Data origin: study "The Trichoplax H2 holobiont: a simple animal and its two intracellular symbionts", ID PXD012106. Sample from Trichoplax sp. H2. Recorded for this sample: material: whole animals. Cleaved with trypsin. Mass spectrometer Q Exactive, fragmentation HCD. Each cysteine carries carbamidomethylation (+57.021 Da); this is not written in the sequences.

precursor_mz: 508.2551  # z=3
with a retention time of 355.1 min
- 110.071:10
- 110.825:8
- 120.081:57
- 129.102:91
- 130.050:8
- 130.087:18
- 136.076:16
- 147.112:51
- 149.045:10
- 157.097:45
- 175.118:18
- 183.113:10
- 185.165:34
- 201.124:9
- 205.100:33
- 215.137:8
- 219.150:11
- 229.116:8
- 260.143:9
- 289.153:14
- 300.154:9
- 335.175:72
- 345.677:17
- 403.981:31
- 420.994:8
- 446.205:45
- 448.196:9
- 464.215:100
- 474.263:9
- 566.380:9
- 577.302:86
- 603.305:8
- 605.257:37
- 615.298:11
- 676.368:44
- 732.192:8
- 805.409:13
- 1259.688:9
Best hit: TMKDELEVIEGMK
Conf.: 99%
Alternatives: none in contention
Calculated monoisotopic mass: 1521.7419 Da
Error: +1.1 ppm
Explained intensity: 64%
Backbone bonds with an ion: 7 of 12
Source protein: Heat shock protein 60 (TRIADDRAFT_54071, B3RR11)
Location: 207-219
Precursor neutral mass: 1521.743 Da
Order not shown by the fragments: T1-E5, G11-M12
What each peak is:
- 110.071:10 <n/a>
- 110.825:8 <n/a>
- 120.081:57 <n/a>
- 129.102:91 <y1-H2O>
- 130.050:8 <n/a>
- 130.087:18 <y1-NH3>
- 136.076:16 <n/a>
- 147.112:51 <y1>
- 149.045:10 <n/a>
- 157.097:45 <n/a>
- 175.118:18 <n/a>
- 183.113:10 <n/a>
- 185.165:34 <n/a>
- 201.124:9 <int(EV-CO)>
- 205.100:33 <a2>
- 215.137:8 <n/a>
- 219.150:11 <n/a>
- 229.116:8 <int(EV)>
- 260.143:9 <y2-H2O>
- 289.153:14 <y5 2+>
- 300.154:9 <int(IEG)>
- 335.175:72 <y3>
- 345.677:17 <n/a>
- 403.981:31 <n/a>
- 420.994:8 <n/a>
- 446.205:45 <y4-H2O>
- 448.196:9 <n/a>
- 464.215:100 <y4>
- 474.263:9 <n/a>
- 566.380:9 <n/a>
- 577.302:86 <y5>
- 603.305:8 <n/a>
- 605.257:37 <b5>
- 615.298:11 <n/a>
- 676.368:44 <y6>
- 732.192:8 <n/a>
- 805.409:13 <y7>
- 1259.688:9 <n/a>